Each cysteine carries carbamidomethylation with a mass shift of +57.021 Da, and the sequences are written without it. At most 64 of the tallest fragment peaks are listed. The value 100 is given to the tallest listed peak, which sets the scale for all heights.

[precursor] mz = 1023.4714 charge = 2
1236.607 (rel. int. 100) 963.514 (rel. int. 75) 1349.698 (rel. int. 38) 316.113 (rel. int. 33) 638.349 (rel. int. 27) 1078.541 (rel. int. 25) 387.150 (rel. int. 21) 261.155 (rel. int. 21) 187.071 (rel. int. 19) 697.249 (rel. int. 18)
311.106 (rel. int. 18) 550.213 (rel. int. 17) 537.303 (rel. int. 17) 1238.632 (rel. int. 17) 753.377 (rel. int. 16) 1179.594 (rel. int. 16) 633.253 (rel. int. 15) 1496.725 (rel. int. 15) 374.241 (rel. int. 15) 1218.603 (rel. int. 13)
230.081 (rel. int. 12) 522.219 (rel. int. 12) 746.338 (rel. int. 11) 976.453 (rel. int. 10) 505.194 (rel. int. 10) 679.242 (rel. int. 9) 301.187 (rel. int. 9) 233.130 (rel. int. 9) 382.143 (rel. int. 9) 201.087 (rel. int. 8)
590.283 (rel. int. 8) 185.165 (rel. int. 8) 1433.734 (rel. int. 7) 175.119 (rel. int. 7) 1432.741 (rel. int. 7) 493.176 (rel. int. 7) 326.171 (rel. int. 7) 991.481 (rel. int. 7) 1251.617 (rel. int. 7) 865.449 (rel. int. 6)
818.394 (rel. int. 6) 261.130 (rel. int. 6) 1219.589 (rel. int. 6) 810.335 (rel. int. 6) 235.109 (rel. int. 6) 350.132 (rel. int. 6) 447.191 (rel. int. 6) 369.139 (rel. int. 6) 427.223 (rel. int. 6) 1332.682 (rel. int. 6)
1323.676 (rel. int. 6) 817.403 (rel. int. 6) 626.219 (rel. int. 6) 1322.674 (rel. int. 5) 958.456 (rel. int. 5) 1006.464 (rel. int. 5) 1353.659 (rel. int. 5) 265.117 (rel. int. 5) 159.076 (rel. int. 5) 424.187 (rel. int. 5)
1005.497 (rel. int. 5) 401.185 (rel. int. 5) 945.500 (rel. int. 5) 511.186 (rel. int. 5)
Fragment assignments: y2 +NK (261.155), y3 +L (374.241), y4 +Y (537.303), y5 +T (638.349), y6 +D (753.377), y8 +PL (963.514), y9 +D (1078.541), y10 +T (1179.594), y11 +G (1236.607), y12 +I (1349.698), y13 +M[Oxidation] (1496.725), b2 +AD (187.071), b3 +E (316.113), b4 +A (387.150), b5 +Y (550.213), b6 +M[Oxidation] (697.249), b7 +I (810.335), y8-H2O (945.500), y11-H2O (1218.603), y11-NH3 (1219.589), y12-NH3 (1332.682), b4-H2O (369.139), b6-CH4SO (633.253), b6-H2O (679.242), b7-CH4SO (746.338), a2 (159.076), a5 (522.219), EA internal (201.087), AY internal (235.109), TY internal (265.117), YM[Oxidation] internal (311.106), DPL internal (326.171), AYM[Oxidation] internal (382.143), YM[Oxidation]I internal (424.187), EAYM[Oxidation] internal (511.186), PLDTY internal (590.283)
ID: ADEAYM[Oxidation]IGTDPLDTYLNK, very high
PTMs: oxidation on M6
Formula: C89H136N20O33S
Theoretical neutral mass: 2044.9299 Da
Mass error: -0.8 ppm
Share of listed intensity explained: 76%
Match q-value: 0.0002
Taxon: Aquifex aeolicus
Cleavage: one end was not made by the enzyme
Stretches of unproven order: A1-D2, P11-L12, N17-K18

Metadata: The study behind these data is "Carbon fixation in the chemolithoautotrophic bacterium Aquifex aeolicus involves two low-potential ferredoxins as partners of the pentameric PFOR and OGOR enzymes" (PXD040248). The material is from Aquifex aeolicus. Sample details: strain: VF5; material: cells; medium: SME mineral medium with thiosulfate under H2/CO2; time: late exponential phase; extract: total protein extract (5% SDS), S-Trap digestion. Enzymatic digestion was performed using trypsin. How were the spectra acquired? On Q Exactive, using HCD.